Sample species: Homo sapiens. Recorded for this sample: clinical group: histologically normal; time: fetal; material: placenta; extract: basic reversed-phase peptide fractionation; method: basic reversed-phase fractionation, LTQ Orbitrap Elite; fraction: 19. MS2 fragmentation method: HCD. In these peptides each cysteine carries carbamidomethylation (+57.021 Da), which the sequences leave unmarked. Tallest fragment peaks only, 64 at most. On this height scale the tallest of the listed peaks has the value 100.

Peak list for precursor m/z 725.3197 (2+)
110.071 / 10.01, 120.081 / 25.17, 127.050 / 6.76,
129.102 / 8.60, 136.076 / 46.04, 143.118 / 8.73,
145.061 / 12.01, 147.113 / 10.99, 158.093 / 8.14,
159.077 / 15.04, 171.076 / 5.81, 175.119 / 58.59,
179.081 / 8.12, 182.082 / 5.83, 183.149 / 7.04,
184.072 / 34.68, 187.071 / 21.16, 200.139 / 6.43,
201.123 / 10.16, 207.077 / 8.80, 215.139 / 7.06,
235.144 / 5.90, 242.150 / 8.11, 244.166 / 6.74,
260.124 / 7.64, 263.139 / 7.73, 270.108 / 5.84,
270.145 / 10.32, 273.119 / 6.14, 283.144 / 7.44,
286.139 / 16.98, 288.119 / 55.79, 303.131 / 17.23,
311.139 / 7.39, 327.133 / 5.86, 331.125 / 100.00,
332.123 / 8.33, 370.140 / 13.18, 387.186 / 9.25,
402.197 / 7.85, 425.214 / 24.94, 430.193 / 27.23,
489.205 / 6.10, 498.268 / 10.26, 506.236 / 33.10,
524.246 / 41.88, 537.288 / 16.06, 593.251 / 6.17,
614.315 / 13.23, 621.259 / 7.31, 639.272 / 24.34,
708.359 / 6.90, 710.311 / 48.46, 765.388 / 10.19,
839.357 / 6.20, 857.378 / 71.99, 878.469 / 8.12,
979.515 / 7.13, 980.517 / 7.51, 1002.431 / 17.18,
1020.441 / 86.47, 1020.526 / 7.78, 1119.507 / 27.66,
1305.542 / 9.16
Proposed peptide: (carb)-TGEVYFADSFDR
Estimated probability: 0.99
Mods: carbamylation on the N-terminus
Explained intensity: 68%
Bond coverage: 8 of 11
Precursor neutral mass: 1448.625 Da
Residues whose order the peaks leave open: G2-E3, S9-D11
Fragment annotation:
  331.125 b3
  1020.441 y8
  857.378 y7
  175.119 y1
  710.311 y6
  136.076 immonium Y
  524.246 y4
  184.072 b2-H2O
  506.236 y4-H2O
  1119.507 y9
  430.193 b4
  120.081 immonium F
  639.272 y5
  187.071 int. GE
  303.131 a3
  1002.431 y8-H2O
  286.139 int. GEV
  159.077 int. GE-CO
  145.061 b1
  158.093 y1-NH3
  402.197 a4
  263.139 int. VY
  283.144 int. YF-CO
  311.139 int. YF
  621.259 y5-H2O
  593.251 b5
  273.119 y2-NH3
  235.144 int. VY-CO